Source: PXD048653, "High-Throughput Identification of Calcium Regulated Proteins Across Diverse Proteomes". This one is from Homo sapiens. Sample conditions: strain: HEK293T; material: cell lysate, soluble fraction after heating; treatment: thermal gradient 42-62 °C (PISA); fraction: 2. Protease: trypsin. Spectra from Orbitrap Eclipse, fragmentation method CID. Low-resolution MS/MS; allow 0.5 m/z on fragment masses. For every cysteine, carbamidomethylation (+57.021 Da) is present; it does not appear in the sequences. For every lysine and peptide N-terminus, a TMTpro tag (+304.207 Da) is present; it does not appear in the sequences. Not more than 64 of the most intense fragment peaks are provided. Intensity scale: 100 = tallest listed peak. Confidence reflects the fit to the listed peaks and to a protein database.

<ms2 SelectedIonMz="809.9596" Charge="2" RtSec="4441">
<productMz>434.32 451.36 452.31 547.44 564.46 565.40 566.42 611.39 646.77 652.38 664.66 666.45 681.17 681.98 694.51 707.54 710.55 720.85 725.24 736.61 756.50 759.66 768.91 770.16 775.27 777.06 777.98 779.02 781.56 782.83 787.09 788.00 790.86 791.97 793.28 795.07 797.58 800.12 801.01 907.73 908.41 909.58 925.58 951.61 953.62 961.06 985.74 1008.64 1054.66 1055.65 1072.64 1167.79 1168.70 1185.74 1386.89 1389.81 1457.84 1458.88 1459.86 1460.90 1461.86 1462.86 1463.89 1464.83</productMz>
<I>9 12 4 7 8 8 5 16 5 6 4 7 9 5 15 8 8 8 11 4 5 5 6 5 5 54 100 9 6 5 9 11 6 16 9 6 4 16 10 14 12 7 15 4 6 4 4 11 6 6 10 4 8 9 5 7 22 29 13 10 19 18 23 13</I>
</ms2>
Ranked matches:
  ELFSQVCK (very high, 99%)
Elemental formula: C60[13C]14H121N13[15N]4O20S | Calculated monoisotopic mass: 1617.9046 Da | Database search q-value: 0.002
Explained peaks: y2 at 611.39, y5 at 925.58, b3 at 694.51, y1 at 451.36, b6 at 1008.64, y6 at 1072.64, y7 at 1185.74, b1 at 434.32, y3 at 710.55, b7 at 1168.70, b5 at 909.58, a3 at 666.45, b2 at 547.44, y6-H2O at 1054.66, b4 at 781.56, y7-H2O at 1167.79, y1 13C at 452.31